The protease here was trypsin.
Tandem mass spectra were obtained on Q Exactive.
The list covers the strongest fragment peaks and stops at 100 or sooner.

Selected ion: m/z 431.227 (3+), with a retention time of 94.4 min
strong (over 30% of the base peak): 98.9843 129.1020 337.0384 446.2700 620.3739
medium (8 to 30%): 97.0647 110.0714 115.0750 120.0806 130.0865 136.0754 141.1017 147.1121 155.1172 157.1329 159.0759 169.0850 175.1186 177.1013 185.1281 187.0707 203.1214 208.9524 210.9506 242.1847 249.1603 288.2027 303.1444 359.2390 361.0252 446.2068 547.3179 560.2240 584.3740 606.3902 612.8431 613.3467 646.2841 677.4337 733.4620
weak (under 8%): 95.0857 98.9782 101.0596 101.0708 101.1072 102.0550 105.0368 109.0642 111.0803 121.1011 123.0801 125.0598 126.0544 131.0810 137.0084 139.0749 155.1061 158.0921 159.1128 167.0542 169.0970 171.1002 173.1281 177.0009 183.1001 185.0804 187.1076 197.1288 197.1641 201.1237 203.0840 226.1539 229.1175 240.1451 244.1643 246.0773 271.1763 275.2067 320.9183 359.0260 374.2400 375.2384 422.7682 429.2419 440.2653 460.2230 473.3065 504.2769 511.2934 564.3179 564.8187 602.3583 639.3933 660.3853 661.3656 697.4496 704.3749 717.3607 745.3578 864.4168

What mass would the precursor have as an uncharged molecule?
1290.659 Da. Working: subtract the proton mass 1.00728 from the m/z, then multiply by 3.

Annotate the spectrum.
175.1186  y1
288.2027  y2
359.2390  y3
446.2700  y4
547.3179  y5
864.4168  y8
187.0707  b2
646.2841  b6
745.3578  b7
158.0921  y1-NH3
271.1763  y2-NH3
429.2419  y4-NH3
159.0759  a2
717.3607  a7
101.1072  immonium K

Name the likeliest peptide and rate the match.
DALKCDVTSALR
How sure: almost certain

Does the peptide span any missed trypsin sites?
The sequence shows 1: after K4.

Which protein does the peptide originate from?
Neurofilament heavy polypeptide (Nefh, P16884, Rattus norvegicus), residues 257 to 268 (not unique: other genes encoding it, 2).

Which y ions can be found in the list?
y1, y2, y3, y4, y5 and y8.